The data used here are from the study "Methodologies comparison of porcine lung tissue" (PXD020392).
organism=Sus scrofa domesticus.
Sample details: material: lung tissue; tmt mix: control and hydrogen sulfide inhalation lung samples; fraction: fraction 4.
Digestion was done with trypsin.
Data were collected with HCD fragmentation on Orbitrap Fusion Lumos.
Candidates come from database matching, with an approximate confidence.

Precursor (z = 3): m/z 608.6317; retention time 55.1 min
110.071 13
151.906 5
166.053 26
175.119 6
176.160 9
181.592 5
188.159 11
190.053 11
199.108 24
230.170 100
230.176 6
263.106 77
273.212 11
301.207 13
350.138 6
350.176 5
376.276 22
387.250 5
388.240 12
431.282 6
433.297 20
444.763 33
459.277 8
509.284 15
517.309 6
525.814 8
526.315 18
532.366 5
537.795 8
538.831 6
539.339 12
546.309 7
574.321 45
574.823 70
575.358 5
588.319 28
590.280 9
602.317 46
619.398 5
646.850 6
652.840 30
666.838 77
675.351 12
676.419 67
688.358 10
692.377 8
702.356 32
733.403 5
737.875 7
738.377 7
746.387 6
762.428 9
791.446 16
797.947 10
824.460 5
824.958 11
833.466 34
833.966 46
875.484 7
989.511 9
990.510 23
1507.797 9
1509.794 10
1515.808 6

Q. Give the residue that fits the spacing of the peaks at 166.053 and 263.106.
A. The residue mass of proline (P) is 97.053, which matches the gap of 97.053.

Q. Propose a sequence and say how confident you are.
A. {"[TMT6plex]-GK[TMT6plex]EDEGEEAASPM[Oxidation]": "95%"}

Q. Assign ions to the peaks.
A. 230.170 is cleaved tag; 666.838 is b(8)^2; 263.106 is y(2); 602.317 is b(7)^2; 444.763 is b(4)^2; 702.356 is b(9)^2; 166.053 is y(1); 199.108 is y(2)-CH4SO; 509.284 is b(5)^2; 537.795 is b(6)^2; 738.377 is b(10)^2+i; 737.875 is b(10)^2; 350.138 is y(3); 387.250 is b(3)^2

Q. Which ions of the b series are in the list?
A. b3, b4, b5, b6, b7, b8, b9 and b10.